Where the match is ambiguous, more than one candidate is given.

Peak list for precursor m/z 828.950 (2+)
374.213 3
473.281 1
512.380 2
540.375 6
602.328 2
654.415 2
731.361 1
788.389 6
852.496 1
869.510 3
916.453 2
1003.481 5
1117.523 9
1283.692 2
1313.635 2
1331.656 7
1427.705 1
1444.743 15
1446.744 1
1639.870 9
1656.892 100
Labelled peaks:
y_3+ 374.213
y_4+ 473.281
y_5+ 602.328
y_6+ 731.361
y_7+ 788.389
y_8+ 916.453
y_9+ 1003.481
y_10+ 1117.523
y_11+ 1331.656
y_12+ 1444.743
b_4+ 540.375
b_5+ 654.415
b_7+ 869.510
b_11+ 1283.692
y_11-H2O+ 1313.635
y_12-NH3+ 1427.705
b_7-NH3+ 852.496
a_4+ 512.380
precursor+ 1656.892
Putative peptide: VILK(hib)NSQGEEVAQR 90%
PTMs: hydroxyisobutyrylation on K4; Formula: C70H121N21O25; Calculated mass: 1655.8842 Da; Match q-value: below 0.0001; Species: Mus musculus; Neutral mass: 1655.885 Da; Order not fixed by the main ion series: V1-I2, A12-R14

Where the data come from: Organism: Mus musculus. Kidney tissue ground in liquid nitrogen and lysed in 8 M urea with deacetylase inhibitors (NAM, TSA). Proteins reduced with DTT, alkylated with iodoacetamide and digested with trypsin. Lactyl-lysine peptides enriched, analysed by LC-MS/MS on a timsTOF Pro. Sample details: material: kidney. Enzymatic digestion was performed using trypsin. Spectra from timsTOF Pro. Peaks come from MaxQuant's processed lists, in which most multiply charged fragments are given as 1+.